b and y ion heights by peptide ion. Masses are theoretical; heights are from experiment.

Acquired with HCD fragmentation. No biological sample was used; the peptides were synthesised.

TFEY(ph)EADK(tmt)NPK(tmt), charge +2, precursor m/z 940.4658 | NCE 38
249.123   10 [b2]
376.276   20 [y1]
378.166   8 [b3]
473.328   100 [y2]
530.332   6 [y5^2]
565.850   16 [y6^2]
587.371   17 [y3]
621.196   4 [b4]
630.372   8 [y7^2]
751.886   10 [y8^2]
816.408   4 [y9^2]
889.942   3 [y10^2]
944.629   9 [y4]
1059.656   5 [y5]
1130.693   6 [y6]
1259.736   3 [y7]
1293.560   7 [b8]
1407.603   14 [b9]

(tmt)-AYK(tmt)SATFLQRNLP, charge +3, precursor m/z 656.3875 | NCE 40
116.071   4 [y1]
301.207   57 [b1]
411.268   13 [b3^2]
454.784   18 [b4^2]
464.271   20 [b2]
490.302   27 [b5^2]
499.299   14 [y4]
540.826   64 [b6^2]
614.361   100 [b7^2]
627.357   19 [y5]
670.903   46 [b8^2]
734.932   37 [b9^2]
740.441   14 [y6]
752.446   10 [y11^2]
833.978   14 [y12^2]
870.004   9 [b11^2]
887.510   12 [y7]
988.557   12 [y8]
1059.595   10 [y9]
1146.627   16 [y10]
1227.714   2 [b7]
1340.798   2 [b8]

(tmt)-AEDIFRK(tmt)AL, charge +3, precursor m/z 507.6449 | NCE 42
132.102   4 [y1]
203.139   3 [y2]
301.207   8 [b1]
358.753   1 [y4^2]
430.250   17 [b2]
432.287   23 [y5^2]
481.269   6 [b6^2]
488.829   45 [y6^2]
545.277   100 [b3]
560.397   18 [y3]
610.864   3 [y8^2]
658.361   21 [b4]
805.429   6 [b5]
961.530   3 [b6]